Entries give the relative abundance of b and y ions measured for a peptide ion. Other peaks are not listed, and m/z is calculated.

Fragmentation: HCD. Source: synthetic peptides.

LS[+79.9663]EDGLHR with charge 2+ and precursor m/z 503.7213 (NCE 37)
175.119 57 y1
241.645 10 y4++
299.159 7 y5++
312.178 33 y2
425.262 8 y3
482.283 100 y4
597.310 49 y5
726.353 15 y6

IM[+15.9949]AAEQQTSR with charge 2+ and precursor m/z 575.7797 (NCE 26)
261.127 50 b2
262.151 2 y2
332.164 20 b3
363.199 7 y3
403.201 9 b4
491.257 8 y4
519.238 35 y9++
619.316 11 y5
660.302 2 b6
748.358 24 y6
788.361 3 b7
819.396 22 y7
890.433 100 y8
1037.468 9 y9

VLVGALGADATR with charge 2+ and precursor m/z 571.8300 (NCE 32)
175.119 5 y1
213.160 88 b2
276.167 2 y2
312.228 5 b3
347.204 20 y3
352.190 3 y7++
369.250 3 b4
440.287 8 b5
462.231 7 y4
465.754 4 y10++
533.268 11 y5
553.371 1 b6
590.289 84 y6
703.373 43 y7
774.410 18 y8
831.432 100 y9
930.500 68 y10
1043.584 3 y11

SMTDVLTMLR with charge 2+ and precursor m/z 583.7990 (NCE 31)
175.119 12 y1
219.080 36 b2
288.203 7 y2
320.127 9 b3
419.243 10 y3
435.154 12 b4
520.291 52 y4
534.223 2 b5
633.375 91 y5
732.444 36 y6
847.471 46 y7
948.518 100 y8

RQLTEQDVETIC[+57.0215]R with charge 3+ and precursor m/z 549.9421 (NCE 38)
175.119 22 y1
250.153 3 b4++
285.167 12 b2
335.150 22 y2
398.251 24 b3
436.217 4 b7++
448.234 17 y3
499.299 25 b4
549.281 67 y4
628.341 42 b5
678.324 85 y5
756.400 11 b6
777.392 20 y6
871.427 100 b7
892.419 18 y7
970.495 6 b8
1020.478 1 y8

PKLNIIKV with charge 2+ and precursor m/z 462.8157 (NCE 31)
118.086 13 y1
226.155 56 b2
246.181 100 y2
283.687 3 b5++
339.239 34 b3
359.265 21 y3
404.276 5 b7++
414.289 13 y7++
453.282 17 b4
472.349 7 y4
566.366 73 b5
586.392 13 y5
679.450 66 b6
699.476 45 y6
807.545 4 b7
827.571 33 y7

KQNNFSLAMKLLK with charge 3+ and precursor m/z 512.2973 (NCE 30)
147.113 33 y1
257.161 1 b2
260.197 12 y2
316.661 3 b5++
316.712 8 y5++
352.230 29 y6++
360.177 11 b6++
371.204 14 b3
373.281 16 y3
408.772 17 y7++
416.719 2 b7++
452.288 9 y8++
485.247 26 b4
501.376 23 y4
525.823 7 y9++
582.844 22 y10++
632.315 23 b5
632.416 51 y5
638.348 28 b11++
694.890 8 b12++
703.453 100 y6
703.895 3 y12++
719.347 45 b6
816.538 39 y7
832.431 19 b7
1034.509 6 b9
1050.638 3 y9

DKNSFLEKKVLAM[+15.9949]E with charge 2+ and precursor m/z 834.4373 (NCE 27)
148.060 4 y1
244.129 35 b2
295.096 100 y2
358.172 35 b3
366.133 57 y3
445.204 17 b4
479.217 30 y4
578.285 13 y5
592.273 22 b5
595.332 9 b10++
651.874 35 b11++
655.855 4 y11++
687.393 65 b12++
705.357 26 b6
706.380 39 y6
712.876 65 y12++
760.911 87 b13++
776.924 70 y13++
962.494 22 b8
963.518 43 y8
1076.602 39 y9
1090.589 17 b9
1189.658 26 b10
1223.670 17 y10
1302.742 22 b11
1310.702 17 y11
1373.779 13 b12
1424.745 4 y12

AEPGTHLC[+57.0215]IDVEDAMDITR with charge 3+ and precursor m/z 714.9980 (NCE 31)
175.119 26 y1
201.087 67 b2
276.167 14 y2
389.251 41 y3
504.278 58 y4
547.750 7 b10++
635.318 65 y5
706.355 73 y6
821.382 98 y7
844.393 12 y14++
866.383 5 b8
894.916 6 y15++
923.427 10 y16++
950.425 75 y8
971.953 100 y17++
1049.493 21 y9
1094.494 25 b10
1164.520 32 y10
1193.562 6 b11
1277.604 9 y11
1437.635 23 y12
1550.719 10 y13

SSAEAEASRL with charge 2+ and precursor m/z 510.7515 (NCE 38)
132.102 3 y1
175.071 20 b2
246.108 8 b3
288.203 4 y2
375.151 4 b4
375.235 13 y3
446.272 47 y4
575.315 48 y5
646.352 100 y6
775.394 46 y7
846.432 33 y8
933.464 3 y9

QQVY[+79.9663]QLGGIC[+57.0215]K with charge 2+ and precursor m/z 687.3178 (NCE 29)
147.113 19 y1
257.124 18 b2
307.143 56 y2
356.193 5 b3
420.228 4 y3
477.249 14 y4
534.270 100 y5
559.259 40 y9++
599.223 11 b4
623.289 3 y10++
647.354 45 y6
775.413 27 y7
1018.443 84 y8
1117.511 52 y9

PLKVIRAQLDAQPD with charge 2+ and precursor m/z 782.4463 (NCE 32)
134.045 4 y1
211.144 7 b2
231.098 100 y2
339.239 5 b3
359.156 2 y3
438.307 6 b4
453.798 2 b8++
510.340 3 b9++
551.392 2 b5
567.853 13 b10++
603.372 15 b11++
667.401 27 b12++
707.493 3 b6
778.530 1 b7
906.588 5 b8
1013.501 2 y9
1019.672 3 b9
1126.585 4 y10
1134.699 18 b10
1205.736 15 b11
1225.654 5 y11
1333.795 50 b12
1353.749 2 y12